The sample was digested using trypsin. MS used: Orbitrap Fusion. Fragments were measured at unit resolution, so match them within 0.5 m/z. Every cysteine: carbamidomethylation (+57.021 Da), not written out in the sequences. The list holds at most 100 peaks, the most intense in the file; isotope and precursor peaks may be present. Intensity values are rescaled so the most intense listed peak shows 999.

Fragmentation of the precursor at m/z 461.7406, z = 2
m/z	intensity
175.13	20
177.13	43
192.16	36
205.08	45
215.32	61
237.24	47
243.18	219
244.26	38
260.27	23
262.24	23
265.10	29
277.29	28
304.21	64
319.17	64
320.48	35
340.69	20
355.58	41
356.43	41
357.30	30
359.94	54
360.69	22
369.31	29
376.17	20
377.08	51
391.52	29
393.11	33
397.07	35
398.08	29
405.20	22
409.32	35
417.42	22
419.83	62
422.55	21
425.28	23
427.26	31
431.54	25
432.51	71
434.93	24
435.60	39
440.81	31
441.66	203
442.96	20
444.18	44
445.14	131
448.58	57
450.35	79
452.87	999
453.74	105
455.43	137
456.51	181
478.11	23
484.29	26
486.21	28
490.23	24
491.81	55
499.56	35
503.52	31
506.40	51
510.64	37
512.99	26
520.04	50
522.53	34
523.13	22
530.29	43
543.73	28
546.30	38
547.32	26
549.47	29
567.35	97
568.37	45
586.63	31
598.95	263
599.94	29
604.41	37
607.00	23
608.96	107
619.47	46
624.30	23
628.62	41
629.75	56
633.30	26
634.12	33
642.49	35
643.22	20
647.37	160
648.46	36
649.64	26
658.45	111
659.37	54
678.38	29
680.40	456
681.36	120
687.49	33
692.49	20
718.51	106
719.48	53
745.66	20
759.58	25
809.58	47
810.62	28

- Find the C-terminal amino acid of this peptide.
  R, that is, arginine.

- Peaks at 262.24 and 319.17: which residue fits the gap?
  Taking the difference yields 56.93, in agreement with glycine (G), residue mass 57.02.

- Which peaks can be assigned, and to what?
    175.13 y1
  177.13 a2
  205.08 b2
  262.24 y2
  319.17 y3
  452.87 prec-H2O²⁺
  604.41 b6
  647.37 y6
  648.46 y6 13C
  718.51 y7
  719.48 y7 13C

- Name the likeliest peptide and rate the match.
  GFATNIGSR, 99%

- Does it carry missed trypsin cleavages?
  None present.

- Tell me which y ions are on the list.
  y1, y2, y3, y6 and y7.

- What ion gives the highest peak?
  m/z 452.87 is due to prec-H2O²⁺, that is, the whole peptide after loss of water.